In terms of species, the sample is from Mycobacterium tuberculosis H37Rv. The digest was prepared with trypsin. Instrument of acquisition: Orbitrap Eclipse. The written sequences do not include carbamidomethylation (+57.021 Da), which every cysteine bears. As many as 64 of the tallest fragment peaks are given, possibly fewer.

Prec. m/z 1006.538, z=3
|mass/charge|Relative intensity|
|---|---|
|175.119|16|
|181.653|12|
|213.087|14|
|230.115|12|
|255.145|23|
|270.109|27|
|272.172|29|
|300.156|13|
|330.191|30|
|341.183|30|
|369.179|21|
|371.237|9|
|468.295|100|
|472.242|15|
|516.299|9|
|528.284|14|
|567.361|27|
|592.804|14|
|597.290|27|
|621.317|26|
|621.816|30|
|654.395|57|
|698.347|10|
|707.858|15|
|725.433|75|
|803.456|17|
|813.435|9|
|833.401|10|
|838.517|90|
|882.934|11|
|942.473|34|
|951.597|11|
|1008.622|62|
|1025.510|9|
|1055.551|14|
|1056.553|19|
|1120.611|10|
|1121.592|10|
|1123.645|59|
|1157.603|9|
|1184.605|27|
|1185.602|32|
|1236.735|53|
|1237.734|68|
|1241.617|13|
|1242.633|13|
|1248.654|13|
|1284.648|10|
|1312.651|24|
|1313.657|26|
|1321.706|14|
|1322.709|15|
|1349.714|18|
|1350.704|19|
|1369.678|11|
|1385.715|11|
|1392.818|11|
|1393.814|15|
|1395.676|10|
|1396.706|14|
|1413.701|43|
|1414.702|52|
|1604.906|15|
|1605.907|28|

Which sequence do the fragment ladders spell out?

Since the precursor at m/z 1006.538 has charge 3+, its neutral mass is 3016.592 Da.

Reading from the C-terminal end, the y series starts at water plus a proton (19.018):
y1 175.119: +156.101 = R
y2 272.172: +97.053 = P
y3 371.237: +99.065 = V
y4 468.295: +97.058 = P
y5 567.361: +99.066 = V
y6 654.395: +87.034 = S
y7 725.433: +71.038 = A
y8 838.517: +113.084 = L/I
y9 951.597: +113.080 = L/I
y10 1008.622: +57.025 = G
y11 1123.645: +115.023 = D
y12 1236.735: +113.090 = L/I
y? 1392.818: +156.083 = a gap that fits R, or G + V (order open)
y? 1604.906: +212.088 = a gap that fits D + P (order open)
Between the last y ion and the whole peptide (MH+): 1412.69 = an unread stretch

The b ions, taken from the N-terminus, build up from a proton (1.007):
b? 516.299: +515.292 = an unread stretch
b? 813.435: +297.136 = an unread stretch
b? 942.473: +129.038 = E
b? 1055.551: +113.078 = L/I
b? 1184.605: +129.054 = E
b? 1241.617: +57.012 = G
b? 1312.651: +71.034 = A
b? 1413.701: +101.050 = T

Combined: <515.292><297.136>ELEGAT<212.088><156.083>LDGLLASVPVPR. These steps give only the mass of each gap. L is written for L/I.

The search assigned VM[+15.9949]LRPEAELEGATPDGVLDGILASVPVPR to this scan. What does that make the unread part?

VM[+15.9949]LR accounts for the 515.292 gap (calc. 515.289).
PEA accounts for the 297.136 gap (calc. 297.132).
PD accounts for the 212.088 gap (calc. 212.080).
GV accounts for the 156.083 gap (calc. 156.090).
Whole peptide: calculated 3016.590 Da, measured 3016.592.

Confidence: firm, 99%
Interpreted peaks:
y1	175.12
int PD	213.09
int GAT	230.12
y2-NH3	255.15
int PDG	270.11
y2	272.17
int LEG	300.16
int PDGV	369.18
y3	371.24
y4	468.30
b4	516.30
b9++	528.28
y5	567.36
b10++	592.80
int PDGVLD	597.29
b11++	621.32
b11++ M+1	621.82
y6	654.40
b13-H2O++	698.35
y7	725.43
b7	813.44
b16-NH3++	833.40
y8	838.52
b17-NH3++	882.93
b8	942.47
y9	951.60
y10	1008.62
b20-NH3++	1025.51
b9	1055.55
y11	1123.65
b10	1184.61
b10 M+1	1185.60
y12	1236.74
y12 M+1	1237.73
b11	1241.62
y25-H2O++	1242.63
b12-CH4SO	1248.65
b12	1312.65
b12 M+1	1313.66
b13-CH4SO	1349.71
a13	1385.72
y14	1392.82
y14 M+1	1393.81
b13-H2O	1395.68
b13-NH3	1396.71
b13	1413.70
b13 M+1	1414.70
y16	1604.91
y16 M+1	1605.91